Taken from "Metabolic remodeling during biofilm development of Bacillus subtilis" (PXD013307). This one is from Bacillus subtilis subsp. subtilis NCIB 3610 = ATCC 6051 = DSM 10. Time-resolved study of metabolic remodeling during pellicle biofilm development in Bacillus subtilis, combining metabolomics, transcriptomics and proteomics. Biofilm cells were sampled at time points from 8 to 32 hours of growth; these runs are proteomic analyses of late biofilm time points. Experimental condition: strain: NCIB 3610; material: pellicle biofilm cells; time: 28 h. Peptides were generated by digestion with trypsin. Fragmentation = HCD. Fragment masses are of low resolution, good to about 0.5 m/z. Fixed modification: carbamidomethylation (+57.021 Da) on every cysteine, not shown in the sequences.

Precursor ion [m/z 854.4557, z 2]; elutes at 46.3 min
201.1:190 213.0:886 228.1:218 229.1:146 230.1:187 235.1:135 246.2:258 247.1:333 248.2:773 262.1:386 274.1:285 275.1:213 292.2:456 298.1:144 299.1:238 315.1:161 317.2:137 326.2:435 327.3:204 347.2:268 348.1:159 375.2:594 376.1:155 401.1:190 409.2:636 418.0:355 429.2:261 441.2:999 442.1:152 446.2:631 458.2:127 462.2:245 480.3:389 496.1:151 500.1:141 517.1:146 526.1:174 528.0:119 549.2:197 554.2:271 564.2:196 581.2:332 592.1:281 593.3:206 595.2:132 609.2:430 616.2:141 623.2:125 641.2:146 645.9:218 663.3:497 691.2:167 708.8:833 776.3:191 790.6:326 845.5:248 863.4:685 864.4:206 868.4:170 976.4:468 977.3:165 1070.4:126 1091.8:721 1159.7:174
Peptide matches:
* KYPDIDISLNMAVTK (99%)
Formula: C76H126N18O24S
Calculated mass: 1706.8913 Da
Precursor mass error: +3.2 ppm
Explained intensity: 36%
Cleavages seen: 11 of 14
Protein: Putative peptide biosynthesis protein YydG (yydG, Q45595)
Species: Bacillus subtilis
Precursor neutral mass: 1706.897 Da
Peaks accounted for: y2 at 248.2, y3 at 347.2, y4 at 418.0, y5 at 549.2, y6 at 663.3, y7 at 776.3, y8 at 863.4, y9 at 976.4, y10 at 1091.8, y13 2+ at 708.8, y14 2+ at 790.6, b2 at 292.2, b10 at 1159.7, y2-H2O at 230.1, y4-NH3 at 401.1, b2-H2O at 274.1, y8 M+1 at 864.4, y9 M+1 at 977.3